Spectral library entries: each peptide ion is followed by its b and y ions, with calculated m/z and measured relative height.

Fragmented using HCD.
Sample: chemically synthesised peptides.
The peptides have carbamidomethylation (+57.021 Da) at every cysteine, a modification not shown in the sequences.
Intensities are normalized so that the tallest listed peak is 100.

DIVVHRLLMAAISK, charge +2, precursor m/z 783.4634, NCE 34
(234.1448 100) "y2"|(574.8340 100) "b10(2+)"|(610.3526 83) "b11(2+)"|(147.1128 81) "y1"|(229.1183 49) "b2"|(539.3155 44) "b9(2+)"
(1219.6980 39) "b11"|(328.1867 31) "b3"|(473.7953 30) "b8(2+)"|(347.2289 29) "y3"|(418.2660 16) "y4"|(489.3031 15) "y5"
(417.2532 14) "b7(2+)"|(1139.6718 13) "y10"|(1332.7820 13) "b12"|(725.9500 12) "y13(2+)"|(1077.6238 12) "b9"|(620.3436 10) "y6"
(710.4106 10) "b13(2+)"|(720.4152 10) "b6"|(946.5833 10) "b8"|(1238.7402 10) "y11"|(666.8947 9) "b12(2+)"|(1148.6609 9) "b10"
(570.3395 8) "y10(2+)"|(669.4080 8) "y12(2+)"|(1002.6129 7) "y9"|(619.8737 6) "y11(2+)"|(833.4992 6) "b7"|(1419.8141 6) "b13"
(427.2551 5) "b4"|(733.4277 4) "y7"

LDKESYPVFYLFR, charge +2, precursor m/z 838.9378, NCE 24
(941.5244 100) "y7"|(724.8823 48) "y11(2+)"|(736.3512 44) "b6"|(1191.6198 35) "y9"|(486.2558 23) "b4"|(1320.6624 21) "y10"
(1104.5876 20) "y8"|(573.2878 15) "b5"|(782.3958 13) "y12(2+)"|(357.2133 11) "b3"|(745.4032 7) "y5"|(598.3348 6) "y4"
(435.2714 5) "y3"|(322.1874 4) "y2"|(175.1190 3) "y1"|(844.4716 3) "y6"|(932.4724 3) "b8"|(1079.5408 3) "b9"
(1242.6041 3) "b10"|(229.1183 2) "b2"

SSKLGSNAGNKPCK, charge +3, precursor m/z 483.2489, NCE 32
(573.2902 100) "y11(2+)"|(404.1962 69) "y3"|(703.3556 59) "y6"|(516.7482 58) "y10(2+)"|(175.0713 32) "b2"|(307.1435 29) "y2"
(637.3377 23) "y12(2+)"|(147.1128 22) "y1"|(674.3468 21) "b7"|(646.3341 20) "y5"|(774.3927 19) "y7"|(444.7214 17) "y8(2+)"
(473.2718 15) "b5"|(416.2504 11) "b4"|(1032.4891 11) "y10"|(387.7000 10) "y7(2+)"|(488.2375 10) "y9(2+)"|(337.6770 9) "b7(2+)"
(680.8537 9) "y13(2+)"|(532.2912 8) "y4"

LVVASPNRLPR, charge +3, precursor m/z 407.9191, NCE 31
(505.2987 100) "y9(2+)"|(455.7645 22) "y8(2+)"|(554.8329 22) "y10(2+)"|(213.1598 8) "b2"|(420.2459 6) "y7(2+)"|(175.1190 4) "y1"
(376.7299 3) "y6(2+)"|(272.1717 2) "y2"|(385.2558 1) "y3"

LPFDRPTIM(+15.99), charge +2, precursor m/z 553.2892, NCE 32
(496.7471 100) "y8(2+)"|(895.4342 68) "y7"|(748.3658 37) "y6"|(166.0532 30) "y1"|(992.4870 22) "y8"|(827.4410 19) "b7"
(211.1441 10) "b2"|(633.3389 8) "y5"|(414.2242 6) "b7(2+)"|(279.1373 5) "y2"|(477.2378 5) "y4"|(940.5251 3) "b8"
(629.3406 2) "b5"

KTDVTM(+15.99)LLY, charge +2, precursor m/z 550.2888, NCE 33
(805.4124 100) "b7"|(692.3284 83) "b6"|(182.0812 61) "y1"|(918.4965 16) "b8"|(295.1652 15) "y2"|(346.6678 15) "b6(2+)"
(545.2930 11) "b5"|(444.2453 7) "b4"|(345.1768 2) "b3"|(403.2098 2) "b7(2+)"|(230.1499 1) "b2"

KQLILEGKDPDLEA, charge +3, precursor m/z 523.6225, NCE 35
(619.3430 100) "b11(2+)"|(483.3289 74) "b4"|(370.2449 41) "b3"|(675.8850 37) "b12(2+)"|(596.4130 35) "b5"|(513.3031 26) "b9(2+)"
(725.4556 21) "b6"|(1025.5990 20) "b9"|(257.1608 17) "b2"|(219.0975 11) "y2"|(561.8295 10) "b10(2+)"|(910.5720 9) "b8"
(782.4771 7) "b7"|(844.4047 6) "y8"|(544.2613 4) "y5"|(740.4063 4) "b13(2+)"|(973.4473 2) "y9"

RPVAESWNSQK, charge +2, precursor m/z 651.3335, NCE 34
(940.4636 100) "b8"|(826.4206 89) "b7"|(1027.4956 88) "b9"|(147.1128 84) "y1"|(640.3413 70) "b6"|(553.3093 57) "b5"
(1155.5542 54) "b10"|(362.2034 45) "y3"|(514.2514 34) "b9(2+)"|(470.7354 33) "b8(2+)"|(413.7140 31) "b7(2+)"|(275.1714 27) "y2"
(1145.5586 22) "y10"|(353.2296 19) "b3"|(476.2463 19) "y4"|(662.3256 18) "y5"|(424.2667 15) "b4"|(749.3577 14) "y6"

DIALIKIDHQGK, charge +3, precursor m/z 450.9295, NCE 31
(561.8351 100) "y10(2+)"|(469.7745 29) "y8(2+)"|(229.1183 28) "b2"|(697.3628 26) "y6"|(413.2395 25) "b4"|(825.4577 22) "y7"
(526.3235 19) "b5"|(469.2518 16) "y4"|(584.2787 13) "y5"|(204.1343 12) "y2"|(147.1128 10) "y1"|(300.1554 9) "b3"
(938.5418 9) "y8"|(332.1928 8) "y3"|(654.4185 5) "b6"|(349.1850 1) "y6(2+)"

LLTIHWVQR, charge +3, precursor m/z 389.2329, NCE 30
(363.1957 100) "y5(2+)"|(588.3253 91) "y4"|(725.3842 49) "y5"|(402.2459 28) "y3"|(175.1190 16) "y1"|(470.2616 15) "y7(2+)"
(526.8036 10) "y8(2+)"|(419.7378 9) "y6(2+)"|(838.4683 7) "y6"|(303.1775 6) "y2"|(227.1754 5) "b2"|(939.5159 2) "y7"
(328.2231 1) "b3"

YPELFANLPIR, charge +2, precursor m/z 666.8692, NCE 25
(585.3375 100) "y10(2+)"|(830.4883 53) "y7"|(683.4199 38) "y6"|(390.1660 27) "b3"|(385.2558 25) "y3"|(1072.6150 24) "y9"
(943.5724 23) "y8"|(261.1234 21) "b2"|(503.2500 20) "b4"|(612.3828 17) "y5"|(498.3398 9) "y4"|(650.3184 9) "b5"
(175.1190 5) "y1"|(721.3555 5) "b6"|(1169.6677 4) "y10"|(948.4825 3) "b8"|(536.8111 2) "y9(2+)"|(835.3985 2) "b7"
(415.7478 1) "y7(2+)"

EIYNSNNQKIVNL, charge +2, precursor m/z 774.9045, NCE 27
(246.1448 100) "y2"|(243.1339 64) "b2"|(1303.6641 52) "b11"|(1204.5957 40) "b10"|(1143.6117 29) "y10"|(345.2133 24) "y3"
(1029.5687 24) "y9"|(1306.6750 22) "y11"|(586.3923 18) "y5"|(963.4166 17) "b8"|(546.2595 16) "b9(2+)"|(942.5367 16) "y8"
(1091.5116 15) "b9"|(406.1973 14) "b3"|(602.8015 14) "b10(2+)"|(520.2402 10) "b4"|(607.2722 9) "b5"|(828.4938 9) "y7"
(132.1019 8) "y1"|(653.8411 7) "y11(2+)"|(652.3357 6) "b11(2+)"|(835.3581 6) "b7"|(714.4509 5) "y6"

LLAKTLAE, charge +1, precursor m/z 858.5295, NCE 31
(527.3552 100) "b5"|(711.4763 75) "b7"|(640.4392 73) "b6"|(561.3243 56) "y5"|(426.3075 54) "b4"|(227.1754 50) "b2"
(632.3614 39) "y6"|(298.2125 29) "b3"|(219.0975 8) "y2"|(745.4454 6) "y7"

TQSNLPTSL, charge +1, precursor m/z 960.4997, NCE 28
(417.2344 100) "y4"|(544.2725 67) "b5"|(431.1885 19) "b4"|(530.3184 15) "y5"|(230.1135 14) "b2"|(829.4050 5) "b8"
(317.1456 4) "b3"|(219.1339 3) "y2"|(320.1816 3) "y3"|(641.3253 3) "b6"|(731.3934 3) "y7"|(742.3730 3) "b7"
(644.3614 1) "y6"